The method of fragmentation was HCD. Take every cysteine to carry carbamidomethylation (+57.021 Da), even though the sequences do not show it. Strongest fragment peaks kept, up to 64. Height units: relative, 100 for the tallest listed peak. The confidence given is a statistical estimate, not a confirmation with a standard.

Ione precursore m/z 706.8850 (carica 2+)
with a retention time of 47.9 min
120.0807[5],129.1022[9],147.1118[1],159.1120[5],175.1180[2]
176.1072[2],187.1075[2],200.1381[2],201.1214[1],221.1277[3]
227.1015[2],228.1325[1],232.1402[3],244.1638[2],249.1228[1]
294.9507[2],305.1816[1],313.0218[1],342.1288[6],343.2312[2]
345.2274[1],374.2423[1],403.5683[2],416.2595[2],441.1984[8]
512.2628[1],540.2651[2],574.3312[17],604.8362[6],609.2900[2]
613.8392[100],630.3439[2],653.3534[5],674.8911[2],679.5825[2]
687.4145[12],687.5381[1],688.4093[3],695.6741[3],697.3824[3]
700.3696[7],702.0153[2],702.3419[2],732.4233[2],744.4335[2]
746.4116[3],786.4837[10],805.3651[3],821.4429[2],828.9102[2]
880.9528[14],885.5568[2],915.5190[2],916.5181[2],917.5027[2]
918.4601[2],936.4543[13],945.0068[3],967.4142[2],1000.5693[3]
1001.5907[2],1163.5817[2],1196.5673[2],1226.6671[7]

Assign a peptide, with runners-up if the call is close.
{"SVPEDVVLGTAIGR": 0.99}

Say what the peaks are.
159.1120 (a2), 175.1180 (y1), 187.1075 (b2), 227.1015 (internal PE), 232.1402 (y2), 342.1288 (internal PED), 345.2274 (y3), 416.2595 (y4), 441.1984 (internal VPED), 540.2651 (internal PEDVV), 574.3312 (y6), 604.8362 (y12-H2O 2+), 609.2900 (b6-H2O), 613.8392 (y12 2+), 653.3534 (internal PEDVVL), 687.4145 (y7), 786.4837 (y8), 821.4429 (b8-H2O), 885.5568 (y9), 1000.5693 (y10), 1226.6671 (y12)

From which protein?
Cadherin-8 (CDH8, P55286), residues 284 to 297.